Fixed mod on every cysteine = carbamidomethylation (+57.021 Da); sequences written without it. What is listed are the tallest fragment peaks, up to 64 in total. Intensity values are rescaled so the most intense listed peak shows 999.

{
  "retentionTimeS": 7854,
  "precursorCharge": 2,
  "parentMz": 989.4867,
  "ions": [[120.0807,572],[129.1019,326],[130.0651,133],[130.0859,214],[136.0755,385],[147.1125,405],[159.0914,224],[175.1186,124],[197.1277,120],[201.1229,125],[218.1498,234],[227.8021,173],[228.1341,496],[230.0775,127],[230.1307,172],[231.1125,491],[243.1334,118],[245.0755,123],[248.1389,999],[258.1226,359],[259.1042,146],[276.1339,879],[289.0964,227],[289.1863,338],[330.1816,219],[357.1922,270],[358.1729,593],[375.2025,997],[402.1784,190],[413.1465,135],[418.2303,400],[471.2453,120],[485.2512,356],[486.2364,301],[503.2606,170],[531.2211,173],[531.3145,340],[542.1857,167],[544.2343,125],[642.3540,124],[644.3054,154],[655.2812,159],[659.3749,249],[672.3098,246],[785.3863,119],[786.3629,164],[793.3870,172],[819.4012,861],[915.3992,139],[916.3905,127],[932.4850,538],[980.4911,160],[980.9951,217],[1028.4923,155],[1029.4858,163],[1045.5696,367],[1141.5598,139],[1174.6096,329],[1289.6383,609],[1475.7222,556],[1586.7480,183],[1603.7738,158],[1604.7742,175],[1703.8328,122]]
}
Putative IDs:
* QFVQWDELLCQLEAAK, 99%
Calculated monoisotopic mass: 1976.9666 Da | Precursor error: -3.9 ppm | Bonds covered: 14 of 15 | Taxon: Mus musculus | Observed mass: 1976.959 Da
Ion assignments:
120.0807,immonium F
129.1019,y1-H2O
130.0859,y1-NH3
147.1125,y1
159.0914,immonium W
201.1229,y2-NH3
218.1498,y2
228.1341,VQ internal
243.1334,EL internal
245.0755,DE internal
248.1389,a2
258.1226,b2-H2O
259.1042,b2-NH3
276.1339,b2
289.0964,CQ internal
289.1863,y3
357.1922,b3-H2O
358.1729,b3-NH3
375.2025,b3
402.1784,LCQ internal
418.2303,y4
471.2453,DELL internal
485.2512,b4-H2O
486.2364,b4-NH3
503.2606,b4
531.2211,CQLE internal
531.3145,y5
659.3749,y6
672.3098,b5-NH3
786.3629,b6-H2O
793.3870,y13-H2O^2
819.4012,y7
915.3992,b7-H2O
916.3905,b7-NH3
932.4850,y8
980.4911,parent-H2O^2
980.9951,parent-H2O^2 iso1
1045.5696,y9
1141.5598,b9-H2O
1174.6096,y10
1289.6383,y11
1475.7222,y12
1586.7480,y13-NH3
1603.7738,y13
1604.7742,y13 iso1

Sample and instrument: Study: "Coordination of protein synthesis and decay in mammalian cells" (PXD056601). The sample is from Mus musculus. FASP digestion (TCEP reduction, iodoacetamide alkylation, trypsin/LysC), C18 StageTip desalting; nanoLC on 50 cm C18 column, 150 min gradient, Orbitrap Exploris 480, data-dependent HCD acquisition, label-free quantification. Proteins were digested with trypsin. The measurements used Orbitrap Exploris 480 as the mass spectrometer and HCD for fragmentation.